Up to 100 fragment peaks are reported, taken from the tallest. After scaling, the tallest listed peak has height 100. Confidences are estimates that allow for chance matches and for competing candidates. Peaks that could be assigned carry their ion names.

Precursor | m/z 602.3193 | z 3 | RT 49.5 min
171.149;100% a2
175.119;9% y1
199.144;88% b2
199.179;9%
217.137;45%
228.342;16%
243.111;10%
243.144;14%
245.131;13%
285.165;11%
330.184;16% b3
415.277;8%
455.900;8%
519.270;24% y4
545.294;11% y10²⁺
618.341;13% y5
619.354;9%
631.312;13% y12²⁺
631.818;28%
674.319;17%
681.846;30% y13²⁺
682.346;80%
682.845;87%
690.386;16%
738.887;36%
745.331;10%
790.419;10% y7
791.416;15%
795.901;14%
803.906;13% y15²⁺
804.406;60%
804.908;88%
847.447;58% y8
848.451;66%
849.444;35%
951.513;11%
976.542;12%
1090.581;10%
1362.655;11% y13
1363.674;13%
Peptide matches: {"VVMITGDNKGTAVAIC[+57.0215]R": "99%"}
Chemical formula: C75H133N23O24S2
Monoisotopic mass: 1803.9335 Da
Error: +1.4 ppm
Share of listed intensity explained: 35%
Backbone bonds with an ion: 10 of 16
Source protein: Sarcoplasmic/endoplasmic reticulum calcium ATPase 3 (Atp2a3, Q64518)
Precursor neutral mass: 1803.936 Da
Order taken from the database: G6-D7, N8-K9, T11-A12, A14-C16

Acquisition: Sample source (organism): Mus musculus. Recorded for this sample: material: platelet lysate; extract: HILIC glycopeptide enrichment of tryptic peptides. Protease for the digest: trypsin. Fragmentation by HCD; spectra measured on Orbitrap Exploris 480.